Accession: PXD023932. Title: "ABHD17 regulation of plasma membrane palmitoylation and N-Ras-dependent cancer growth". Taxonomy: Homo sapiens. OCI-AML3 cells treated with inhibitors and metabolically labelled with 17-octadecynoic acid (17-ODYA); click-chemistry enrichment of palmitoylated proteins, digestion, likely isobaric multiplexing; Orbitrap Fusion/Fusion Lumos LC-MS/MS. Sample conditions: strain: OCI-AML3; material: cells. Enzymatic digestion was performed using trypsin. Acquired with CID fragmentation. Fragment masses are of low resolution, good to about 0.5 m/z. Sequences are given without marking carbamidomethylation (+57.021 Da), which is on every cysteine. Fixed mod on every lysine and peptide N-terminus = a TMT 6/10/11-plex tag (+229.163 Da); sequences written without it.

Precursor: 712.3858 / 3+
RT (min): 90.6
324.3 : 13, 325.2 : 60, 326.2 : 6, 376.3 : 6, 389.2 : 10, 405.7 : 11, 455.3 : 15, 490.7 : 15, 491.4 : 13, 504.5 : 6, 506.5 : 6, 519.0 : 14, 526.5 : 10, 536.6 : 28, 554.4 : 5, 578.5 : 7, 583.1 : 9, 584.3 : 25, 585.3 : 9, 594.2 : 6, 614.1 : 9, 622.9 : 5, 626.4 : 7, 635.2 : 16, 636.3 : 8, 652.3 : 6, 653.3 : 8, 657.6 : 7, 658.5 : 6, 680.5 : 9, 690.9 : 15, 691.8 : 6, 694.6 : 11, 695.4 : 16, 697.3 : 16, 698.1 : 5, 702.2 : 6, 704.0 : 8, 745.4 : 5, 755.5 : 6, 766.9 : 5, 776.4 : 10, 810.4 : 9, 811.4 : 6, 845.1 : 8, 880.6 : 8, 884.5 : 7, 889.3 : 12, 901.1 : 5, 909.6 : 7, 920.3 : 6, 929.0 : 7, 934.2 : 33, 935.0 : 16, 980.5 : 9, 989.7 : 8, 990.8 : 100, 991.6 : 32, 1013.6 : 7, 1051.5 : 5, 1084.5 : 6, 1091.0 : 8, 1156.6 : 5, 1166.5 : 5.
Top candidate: EPQPEVAAAEEEKLH
Confidence in the match: confident, 99%
Mods: only the fixed ones
Calculated mass: 2134.1312 Da
Bond coverage: 11 of 14
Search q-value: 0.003
From protein: Monocarboxylate transporter 4 (SLC16A3, O15427)
Peptide ends: one end was not made by the enzyme
Fragment matches:
324.3 : 13 = ?, 325.2 : 60 = ?, 326.2 : 6 = ?, 376.3 : 6 = ?, 389.2 : 10 = ?, 405.7 : 11 = b5²⁺, 455.3 : 15 = ?, 490.7 : 15 = b7²⁺, 491.4 : 13 = ?, 504.5 : 6 = ?, 506.5 : 6 = ?, 519.0 : 14 = ?, 526.5 : 10 = b8²⁺, 536.6 : 28 = ?, 554.4 : 5 = ?, 578.5 : 7 = y8²⁺, 583.1 : 9 = ?, 584.3 : 25 = b3, 585.3 : 9 = b3 M+1, 594.2 : 6 = ?, 614.1 : 9 = y9²⁺, 622.9 : 5 = ?, 626.4 : 7 = ?, 635.2 : 16 = ?, 636.3 : 8 = ?, 652.3 : 6 = ?, 653.3 : 8 = a4, 657.6 : 7 = ?, 658.5 : 6 = ?, 680.5 : 9 = ?, 690.9 : 15 = b11²⁺, 691.8 : 6 = ?, 694.6 : 11 = ?, 695.4 : 16 = ?, 697.3 : 16 = ?, 698.1 : 5 = ?, 702.2 : 6 = ?, 704.0 : 8 = ?, 745.4 : 5 = ?, 755.5 : 6 = ?, 766.9 : 5 = ?, 776.4 : 10 = y12²⁺, 810.4 : 9 = b5, 811.4 : 6 = b5 M+1, 845.1 : 8 = ?, 880.6 : 8 = ?, 884.5 : 7 = y5, 889.3 : 12 = y14²⁺, 901.1 : 5 = ?, 909.6 : 7 = b6, 920.3 : 6 = ?, 929.0 : 7 = ?, 934.2 : 33 = b13²⁺, 935.0 : 16 = ?, 980.5 : 9 = b7, 989.7 : 8 = ?, 990.8 : 100 = b14²⁺, 991.6 : 32 = ?, 1013.6 : 7 = y6, 1051.5 : 5 = b8, 1084.5 : 6 = y7, 1091.0 : 8 = ?, 1156.6 : 5 = ?, 1166.5 : 5 = ?.